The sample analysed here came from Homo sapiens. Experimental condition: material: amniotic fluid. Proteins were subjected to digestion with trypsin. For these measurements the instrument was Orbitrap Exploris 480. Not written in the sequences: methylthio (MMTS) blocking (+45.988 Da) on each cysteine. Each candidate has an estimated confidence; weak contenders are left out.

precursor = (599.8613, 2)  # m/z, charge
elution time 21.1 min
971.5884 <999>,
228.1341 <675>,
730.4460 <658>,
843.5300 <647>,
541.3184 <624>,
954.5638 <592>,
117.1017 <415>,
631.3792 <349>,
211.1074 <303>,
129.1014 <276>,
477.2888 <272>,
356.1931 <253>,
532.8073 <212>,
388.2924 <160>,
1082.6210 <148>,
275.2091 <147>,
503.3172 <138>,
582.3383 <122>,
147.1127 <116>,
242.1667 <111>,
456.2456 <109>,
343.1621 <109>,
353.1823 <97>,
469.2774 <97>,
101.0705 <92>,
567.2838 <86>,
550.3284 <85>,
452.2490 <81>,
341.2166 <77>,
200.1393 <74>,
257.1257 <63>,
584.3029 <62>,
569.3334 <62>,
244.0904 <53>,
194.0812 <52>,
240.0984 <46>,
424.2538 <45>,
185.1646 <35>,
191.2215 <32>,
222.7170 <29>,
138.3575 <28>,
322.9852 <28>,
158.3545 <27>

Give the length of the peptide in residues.
10 residues in total.

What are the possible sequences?
VQQLVQDLKK
How sure: near certain, 99%
Not ruled out: none found

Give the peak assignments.
101.07 → immonium Q
129.10 → y1-18
147.11 → y1
200.14 → a2
211.11 → b2-17
228.13 → b2
257.13 → int(QQ)
275.21 → y2
341.22 → int(QLV)
343.16 → int(VQD)
356.19 → b3
388.29 → y3
452.25 → b4-17
456.25 → int(LVQD)
469.28 → b4
477.29 → y8-18(2+)
503.32 → y4
541.32 → y9-18(2+)
550.33 → y9(2+)
631.38 → y5
730.45 → y6
843.53 → y7
954.56 → y8-17
971.59 → y8
1082.62 → y9-17